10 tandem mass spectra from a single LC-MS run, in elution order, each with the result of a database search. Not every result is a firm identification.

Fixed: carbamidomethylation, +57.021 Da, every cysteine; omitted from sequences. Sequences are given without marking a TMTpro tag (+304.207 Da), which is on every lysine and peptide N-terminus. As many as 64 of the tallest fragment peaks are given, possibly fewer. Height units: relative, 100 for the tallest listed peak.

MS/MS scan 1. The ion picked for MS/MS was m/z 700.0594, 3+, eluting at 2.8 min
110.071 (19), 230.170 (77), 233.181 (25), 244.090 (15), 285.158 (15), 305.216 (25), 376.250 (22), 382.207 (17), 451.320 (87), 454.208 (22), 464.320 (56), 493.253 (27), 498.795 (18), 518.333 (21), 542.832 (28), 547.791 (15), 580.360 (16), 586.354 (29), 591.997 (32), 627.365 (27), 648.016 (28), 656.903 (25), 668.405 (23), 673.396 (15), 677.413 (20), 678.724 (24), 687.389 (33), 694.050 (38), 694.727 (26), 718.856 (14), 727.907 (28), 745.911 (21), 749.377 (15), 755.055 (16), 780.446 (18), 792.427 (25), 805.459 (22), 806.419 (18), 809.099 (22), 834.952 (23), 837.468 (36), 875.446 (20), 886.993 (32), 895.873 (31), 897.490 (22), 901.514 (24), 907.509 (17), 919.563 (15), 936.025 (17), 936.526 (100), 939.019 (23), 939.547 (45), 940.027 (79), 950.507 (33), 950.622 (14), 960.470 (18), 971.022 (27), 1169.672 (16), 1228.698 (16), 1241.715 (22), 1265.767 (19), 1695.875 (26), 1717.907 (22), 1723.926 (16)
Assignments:
m/z 451.320: y1 +K
m/z 580.360: y2 +E
m/z 780.446: y4 +AE
m/z 376.250: b1 +A
m/z 542.832: b4 2+ +KFE
m/z 586.354: b5 2+ +S
m/z 382.207: y4-NH3 2+
m/z 950.507: y6-CH4SO
m/z 678.724: p-CH4SO 3+
m/z 694.050: p-H2O 3+
m/z 305.216: intact tag
Putative peptide: AKFESM[Oxidation]AEEK 0.90
Elemental formula: C74[13C]21H155N15[15N]6O28S | Explained intensity: 19%

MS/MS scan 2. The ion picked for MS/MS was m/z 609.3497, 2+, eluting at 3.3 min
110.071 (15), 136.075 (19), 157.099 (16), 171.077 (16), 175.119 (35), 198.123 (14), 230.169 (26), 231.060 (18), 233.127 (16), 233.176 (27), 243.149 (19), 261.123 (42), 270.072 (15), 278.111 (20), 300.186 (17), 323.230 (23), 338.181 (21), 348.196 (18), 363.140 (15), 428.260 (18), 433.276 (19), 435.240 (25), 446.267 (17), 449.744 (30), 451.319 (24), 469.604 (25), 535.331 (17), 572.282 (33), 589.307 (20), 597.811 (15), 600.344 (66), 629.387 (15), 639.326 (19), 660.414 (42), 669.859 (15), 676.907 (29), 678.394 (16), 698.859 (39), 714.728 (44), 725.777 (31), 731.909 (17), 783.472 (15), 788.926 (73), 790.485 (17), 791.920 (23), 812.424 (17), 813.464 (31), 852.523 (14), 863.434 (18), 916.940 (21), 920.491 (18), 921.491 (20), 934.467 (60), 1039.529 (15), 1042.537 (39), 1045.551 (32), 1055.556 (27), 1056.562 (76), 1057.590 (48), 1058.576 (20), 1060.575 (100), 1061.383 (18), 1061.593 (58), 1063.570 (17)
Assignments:
m/z 175.119: y1 +R
m/z 338.181: y2 +Y
m/z 435.240: y3 +P
m/z 589.307: y5 +PG
m/z 629.387: b4
m/z 783.472: b6 +PG
m/z 572.282: y5-NH3
m/z 600.344: p-H2O 2+
m/z 136.075: Y immonium
Putative peptide: GGPLPGPYR 0.90
Elemental formula: C50[13C]7H89N13[15N]2O14 | Explained intensity: 14%

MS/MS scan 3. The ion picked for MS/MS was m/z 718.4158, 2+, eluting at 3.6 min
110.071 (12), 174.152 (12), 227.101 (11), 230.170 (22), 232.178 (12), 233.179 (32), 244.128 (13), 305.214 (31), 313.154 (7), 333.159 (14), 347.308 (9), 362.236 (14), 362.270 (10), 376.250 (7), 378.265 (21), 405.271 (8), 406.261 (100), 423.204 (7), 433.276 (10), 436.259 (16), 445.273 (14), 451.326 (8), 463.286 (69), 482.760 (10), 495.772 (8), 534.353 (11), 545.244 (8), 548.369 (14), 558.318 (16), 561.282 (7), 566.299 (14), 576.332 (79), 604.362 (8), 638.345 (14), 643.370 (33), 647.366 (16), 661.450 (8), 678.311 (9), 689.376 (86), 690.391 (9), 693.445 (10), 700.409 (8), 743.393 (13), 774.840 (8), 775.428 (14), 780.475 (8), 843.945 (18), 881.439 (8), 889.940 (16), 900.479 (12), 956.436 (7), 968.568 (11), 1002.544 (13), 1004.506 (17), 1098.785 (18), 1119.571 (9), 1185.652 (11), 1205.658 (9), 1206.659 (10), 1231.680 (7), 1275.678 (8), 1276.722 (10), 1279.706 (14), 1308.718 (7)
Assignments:
m/z 451.326: y1 +K
m/z 693.445: y3 +LE
m/z 780.475: y4 +S
m/z 968.568: y6 +ST
m/z 743.393: b4
m/z 638.345: b3-H2O
m/z 305.214: intact tag
Putative peptide: YSTSLEK 0.90
Elemental formula: C52[13C]14H108N10[15N]4O20 | Explained intensity: 9%

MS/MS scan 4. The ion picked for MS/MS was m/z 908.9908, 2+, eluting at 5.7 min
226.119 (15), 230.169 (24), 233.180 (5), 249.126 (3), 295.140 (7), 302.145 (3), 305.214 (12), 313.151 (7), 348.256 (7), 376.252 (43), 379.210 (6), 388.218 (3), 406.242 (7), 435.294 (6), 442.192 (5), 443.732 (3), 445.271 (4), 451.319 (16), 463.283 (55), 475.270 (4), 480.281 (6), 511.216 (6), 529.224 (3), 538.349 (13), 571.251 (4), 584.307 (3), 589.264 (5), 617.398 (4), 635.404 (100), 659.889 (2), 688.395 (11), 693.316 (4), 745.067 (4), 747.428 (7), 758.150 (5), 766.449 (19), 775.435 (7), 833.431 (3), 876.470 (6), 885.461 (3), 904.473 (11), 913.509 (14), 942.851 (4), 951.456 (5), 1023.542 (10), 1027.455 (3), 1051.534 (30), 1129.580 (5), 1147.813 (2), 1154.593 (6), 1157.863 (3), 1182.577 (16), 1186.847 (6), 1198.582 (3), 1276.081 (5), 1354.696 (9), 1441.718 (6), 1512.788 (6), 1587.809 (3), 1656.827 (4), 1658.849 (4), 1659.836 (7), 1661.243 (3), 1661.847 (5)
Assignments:
m/z 451.319: y1 +K
m/z 538.349: y2 +S
m/z 635.404: y3 +P
m/z 766.449: y4 +M
m/z 913.509: y5 +F
m/z 1129.580: y7 +SE
m/z 1354.696: y9 +PQ
m/z 1441.718: y10 +S
m/z 376.252: b1 +A
m/z 463.283: b2 +S
m/z 688.395: b4 +PQ
m/z 775.435: b5 +S
m/z 904.473: b6 +E
m/z 1051.534: b7 +F
m/z 1182.577: b8 +M
m/z 617.398: y3-H2O
m/z 445.271: b2-H2O
m/z 348.256: a1
m/z 435.294: a2
m/z 747.428: a5
m/z 876.470: a6
m/z 1023.542: a7
m/z 226.119: int PQ
m/z 295.140: int SPQ-H2O
m/z 313.151: int SPQ
m/z 442.192: int PQSE
m/z 589.264: int PQSEF
m/z 305.214: intact tag
Putative peptide: ASPQSEFMPSK 0.99
Elemental formula: C68[13C]14H131N15[15N]4O24S | Explained intensity: 73%

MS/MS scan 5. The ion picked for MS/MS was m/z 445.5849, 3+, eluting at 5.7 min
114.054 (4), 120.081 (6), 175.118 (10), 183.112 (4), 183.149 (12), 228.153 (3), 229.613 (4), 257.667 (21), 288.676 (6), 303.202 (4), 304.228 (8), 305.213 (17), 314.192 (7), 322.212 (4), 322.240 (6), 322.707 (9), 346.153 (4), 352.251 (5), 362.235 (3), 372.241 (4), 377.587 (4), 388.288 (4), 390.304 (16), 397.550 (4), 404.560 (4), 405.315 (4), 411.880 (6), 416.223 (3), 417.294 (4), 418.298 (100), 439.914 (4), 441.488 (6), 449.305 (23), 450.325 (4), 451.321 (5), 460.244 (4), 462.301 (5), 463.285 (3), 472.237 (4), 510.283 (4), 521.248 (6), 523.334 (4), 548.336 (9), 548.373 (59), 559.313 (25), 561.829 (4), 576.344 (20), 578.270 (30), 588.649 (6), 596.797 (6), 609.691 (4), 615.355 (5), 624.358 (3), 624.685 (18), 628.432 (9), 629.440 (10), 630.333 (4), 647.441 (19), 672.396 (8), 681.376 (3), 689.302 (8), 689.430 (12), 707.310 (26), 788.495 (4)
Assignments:
m/z 175.118: y1 +R
m/z 521.248: y4 +NTM
m/z 578.270: y5 +G
m/z 707.310: y6 +E
m/z 418.298: b1 +L
m/z 628.432: b3 +PL
m/z 689.302: y6-H2O
m/z 390.304: a1
m/z 439.914: p-NH3 3+
m/z 305.213: intact tag
Putative peptide: LPLEGNTMR 0.98
Elemental formula: C51[13C]7H100N14[15N]2O17S | Explained intensity: 34%

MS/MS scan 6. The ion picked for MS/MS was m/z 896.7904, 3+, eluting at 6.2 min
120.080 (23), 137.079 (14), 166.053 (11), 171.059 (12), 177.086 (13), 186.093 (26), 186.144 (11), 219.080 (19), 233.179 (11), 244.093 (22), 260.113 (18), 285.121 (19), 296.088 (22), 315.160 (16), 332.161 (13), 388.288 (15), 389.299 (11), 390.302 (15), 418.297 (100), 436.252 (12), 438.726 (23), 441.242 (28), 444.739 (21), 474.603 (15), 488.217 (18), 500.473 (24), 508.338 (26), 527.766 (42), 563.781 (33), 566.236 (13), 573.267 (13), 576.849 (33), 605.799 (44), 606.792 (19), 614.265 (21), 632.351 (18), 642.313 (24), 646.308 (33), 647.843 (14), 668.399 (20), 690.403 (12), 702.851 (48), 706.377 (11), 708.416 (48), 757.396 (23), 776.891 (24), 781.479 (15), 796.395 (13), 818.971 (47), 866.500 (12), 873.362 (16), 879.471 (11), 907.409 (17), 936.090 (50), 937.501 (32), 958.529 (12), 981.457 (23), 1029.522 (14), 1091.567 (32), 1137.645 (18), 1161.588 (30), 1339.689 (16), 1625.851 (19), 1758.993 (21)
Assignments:
m/z 508.338: y2 +GK
m/z 708.416: y4 +EA
m/z 937.501: y6 +DN
m/z 436.252: b1 +M
m/z 757.396: b4 +HSP
m/z 646.308: b9 2+
m/z 702.851: b10 2+ +L
m/z 690.403: y4-H2O
m/z 563.781: b8-H2O 2+
m/z 632.351: a3
m/z 332.161: int AM[Oxidation]L
m/z 120.080: F immonium
Putative peptide: MHSPQTSAM[Oxidation]LFTVDNEAGK 0.90
Elemental formula: C103[13C]14H188N26[15N]4O37S2 | Explained intensity: 22%

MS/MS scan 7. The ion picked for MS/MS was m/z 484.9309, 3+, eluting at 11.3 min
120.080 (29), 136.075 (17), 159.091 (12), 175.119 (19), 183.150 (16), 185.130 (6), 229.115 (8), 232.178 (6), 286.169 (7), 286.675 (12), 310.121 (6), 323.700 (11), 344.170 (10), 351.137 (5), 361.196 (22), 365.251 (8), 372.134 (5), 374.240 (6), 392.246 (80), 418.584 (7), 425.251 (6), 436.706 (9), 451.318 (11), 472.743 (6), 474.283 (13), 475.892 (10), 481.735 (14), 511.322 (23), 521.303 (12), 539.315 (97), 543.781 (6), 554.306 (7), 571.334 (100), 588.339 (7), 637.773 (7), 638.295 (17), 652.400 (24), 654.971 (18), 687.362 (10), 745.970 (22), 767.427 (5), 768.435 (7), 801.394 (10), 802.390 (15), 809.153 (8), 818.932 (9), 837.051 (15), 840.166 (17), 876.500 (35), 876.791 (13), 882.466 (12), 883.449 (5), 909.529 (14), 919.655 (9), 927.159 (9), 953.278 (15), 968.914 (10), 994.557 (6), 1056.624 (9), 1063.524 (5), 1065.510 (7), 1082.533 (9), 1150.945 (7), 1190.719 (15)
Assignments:
m/z 175.119: y1 +R
m/z 361.196: y2 +W
m/z 474.283: y3 +I
m/z 571.334: y4 +P
m/z 286.169: y4 2+
m/z 801.394: y6 +DD
m/z 392.246: b1 +S
m/z 539.315: b2 +F
m/z 652.400: b3 +L
m/z 767.427: b4 +D
m/z 344.170: y2-NH3
m/z 554.306: y4-NH3
m/z 521.303: b2-H2O
m/z 511.322: a2
m/z 120.080: F immonium
m/z 159.091: W immonium
Putative peptide: SFLDDPIWR 0.99
Elemental formula: C62[13C]7H102N14[15N]2O18 | Explained intensity: 48%

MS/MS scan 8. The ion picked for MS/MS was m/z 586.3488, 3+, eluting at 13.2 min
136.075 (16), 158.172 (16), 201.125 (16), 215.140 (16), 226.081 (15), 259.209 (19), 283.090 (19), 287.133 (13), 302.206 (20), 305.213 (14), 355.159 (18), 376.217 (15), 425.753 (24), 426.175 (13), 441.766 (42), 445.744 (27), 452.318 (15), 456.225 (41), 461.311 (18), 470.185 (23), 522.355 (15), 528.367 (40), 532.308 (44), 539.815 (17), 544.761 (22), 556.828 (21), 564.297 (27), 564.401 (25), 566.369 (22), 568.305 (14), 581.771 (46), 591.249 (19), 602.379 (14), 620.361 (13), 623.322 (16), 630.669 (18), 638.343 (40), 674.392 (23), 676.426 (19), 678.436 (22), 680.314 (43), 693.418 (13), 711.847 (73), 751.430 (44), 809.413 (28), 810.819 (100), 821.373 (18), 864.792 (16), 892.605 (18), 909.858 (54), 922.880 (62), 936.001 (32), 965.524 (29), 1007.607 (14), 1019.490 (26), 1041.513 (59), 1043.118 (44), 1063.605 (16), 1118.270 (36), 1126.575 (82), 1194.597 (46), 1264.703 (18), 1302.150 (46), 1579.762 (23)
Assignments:
m/z 564.401: y2 +IK
m/z 638.343: b3 +FGE
m/z 751.430: b4 +I
m/z 965.524: b6 +VD
m/z 305.213: intact tag
Putative peptide: FGEIVDIDIK 0.90
Elemental formula: C69[13C]14H135N13[15N]4O23 | Explained intensity: 8%

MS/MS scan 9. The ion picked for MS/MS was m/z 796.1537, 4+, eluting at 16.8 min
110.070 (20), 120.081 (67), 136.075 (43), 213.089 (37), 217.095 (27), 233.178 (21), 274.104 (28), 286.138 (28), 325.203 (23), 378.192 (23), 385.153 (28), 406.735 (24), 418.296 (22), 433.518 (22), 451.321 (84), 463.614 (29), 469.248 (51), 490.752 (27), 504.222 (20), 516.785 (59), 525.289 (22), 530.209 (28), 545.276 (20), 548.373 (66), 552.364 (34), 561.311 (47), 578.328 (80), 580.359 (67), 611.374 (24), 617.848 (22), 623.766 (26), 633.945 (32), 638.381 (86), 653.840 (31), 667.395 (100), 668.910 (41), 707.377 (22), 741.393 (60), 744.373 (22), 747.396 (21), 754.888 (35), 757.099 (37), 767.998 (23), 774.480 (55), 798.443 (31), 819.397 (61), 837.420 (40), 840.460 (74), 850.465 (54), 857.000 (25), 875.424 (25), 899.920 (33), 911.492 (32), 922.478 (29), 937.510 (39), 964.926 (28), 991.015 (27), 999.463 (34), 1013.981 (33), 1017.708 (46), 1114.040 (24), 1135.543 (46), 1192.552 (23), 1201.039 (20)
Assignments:
m/z 451.321: y1 +K
m/z 552.364: y2 +T
m/z 667.395: y3 +D
m/z 798.443: y4 +M
m/z 638.381: b3 +YGL
m/z 850.465: b5 +PD
m/z 937.510: b6 +S
m/z 1114.040: y18-H2O 2+
m/z 274.104: int TDG
m/z 286.138: int GEV
m/z 136.075: Y immonium
Putative peptide: YGLPDSLAILSEMGEVTDGMMDTK 0.90
Elemental formula: C125[13C]14H227N27[15N]4O46S3 | Explained intensity: 23%

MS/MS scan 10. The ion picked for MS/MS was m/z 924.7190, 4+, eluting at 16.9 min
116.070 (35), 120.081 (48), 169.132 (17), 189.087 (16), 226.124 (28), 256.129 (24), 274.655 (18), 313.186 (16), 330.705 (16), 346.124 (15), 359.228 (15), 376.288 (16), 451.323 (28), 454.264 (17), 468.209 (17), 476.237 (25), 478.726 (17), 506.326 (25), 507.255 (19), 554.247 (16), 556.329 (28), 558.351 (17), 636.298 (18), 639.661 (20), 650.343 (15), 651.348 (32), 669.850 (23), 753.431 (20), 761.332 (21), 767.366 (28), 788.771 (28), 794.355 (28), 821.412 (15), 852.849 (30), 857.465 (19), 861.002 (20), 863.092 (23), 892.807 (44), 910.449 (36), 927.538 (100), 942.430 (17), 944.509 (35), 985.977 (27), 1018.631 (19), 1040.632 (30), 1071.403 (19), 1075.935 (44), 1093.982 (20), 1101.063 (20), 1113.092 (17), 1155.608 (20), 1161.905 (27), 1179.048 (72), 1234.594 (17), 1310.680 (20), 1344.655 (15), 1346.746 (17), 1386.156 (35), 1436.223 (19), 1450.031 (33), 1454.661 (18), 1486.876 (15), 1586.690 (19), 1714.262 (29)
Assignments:
m/z 927.538: y8
m/z 1040.632: y9 +I
m/z 1486.876: y13
m/z 651.348: b3 +QMS
m/z 1454.661: b10
m/z 1113.092: y20-NH3 2+
m/z 821.412: b5-H2O
m/z 120.081: F immonium
Putative peptide: QMSTSEELDEMPVPDSESVFIIPGSVLLWR 0.60; or anything else 0.40

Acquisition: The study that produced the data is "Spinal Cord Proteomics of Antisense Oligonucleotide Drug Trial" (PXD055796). Biological source: Homo sapiens. Sample conditions: run type: fraction series; material: spinal cord tissue; extract: high-pH reversed-phase peptide fraction; fraction: 87. The sample was digested using trypsin. Recorded with HCD fragmentation (instrument: Orbitrap Astral).